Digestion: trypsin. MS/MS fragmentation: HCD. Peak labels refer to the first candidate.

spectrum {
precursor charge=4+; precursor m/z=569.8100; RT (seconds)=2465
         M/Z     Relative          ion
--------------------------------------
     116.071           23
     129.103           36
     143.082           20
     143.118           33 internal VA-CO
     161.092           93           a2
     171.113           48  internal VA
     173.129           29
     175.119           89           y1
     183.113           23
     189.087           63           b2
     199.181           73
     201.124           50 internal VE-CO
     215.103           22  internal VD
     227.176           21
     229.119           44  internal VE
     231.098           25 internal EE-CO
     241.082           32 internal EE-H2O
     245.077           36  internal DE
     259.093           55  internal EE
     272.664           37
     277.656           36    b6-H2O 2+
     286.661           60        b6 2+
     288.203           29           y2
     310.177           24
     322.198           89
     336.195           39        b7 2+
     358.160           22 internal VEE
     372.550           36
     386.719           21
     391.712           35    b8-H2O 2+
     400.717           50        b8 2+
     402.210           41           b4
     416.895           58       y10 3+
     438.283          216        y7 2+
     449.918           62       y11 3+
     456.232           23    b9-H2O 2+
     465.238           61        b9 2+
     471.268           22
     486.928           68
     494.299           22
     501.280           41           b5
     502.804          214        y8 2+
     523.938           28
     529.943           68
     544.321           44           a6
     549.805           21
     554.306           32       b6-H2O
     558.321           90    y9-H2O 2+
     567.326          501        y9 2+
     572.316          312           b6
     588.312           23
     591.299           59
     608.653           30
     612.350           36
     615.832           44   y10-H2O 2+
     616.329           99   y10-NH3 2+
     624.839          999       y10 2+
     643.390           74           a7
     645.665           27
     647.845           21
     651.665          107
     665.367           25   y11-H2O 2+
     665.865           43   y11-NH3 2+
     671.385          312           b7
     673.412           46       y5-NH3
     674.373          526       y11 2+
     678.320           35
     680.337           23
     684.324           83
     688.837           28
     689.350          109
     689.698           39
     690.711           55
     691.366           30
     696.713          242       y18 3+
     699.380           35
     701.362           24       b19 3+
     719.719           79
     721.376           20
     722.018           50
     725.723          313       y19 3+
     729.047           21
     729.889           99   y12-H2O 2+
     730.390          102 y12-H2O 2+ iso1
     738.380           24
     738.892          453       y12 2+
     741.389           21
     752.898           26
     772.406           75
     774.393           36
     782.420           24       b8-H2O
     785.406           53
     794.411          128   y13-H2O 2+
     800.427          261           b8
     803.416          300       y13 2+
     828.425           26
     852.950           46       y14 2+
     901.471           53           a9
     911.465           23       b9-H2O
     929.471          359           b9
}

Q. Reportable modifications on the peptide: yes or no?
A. Nope.

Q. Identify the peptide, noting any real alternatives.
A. TSGRVAVEEVDEEGKFVRLR [good, 90%]

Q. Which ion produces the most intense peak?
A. You are looking at y10 2+ at m/z 624.839, which corresponds to the last 10 residues (DEEGKFVRLR), charge 2+.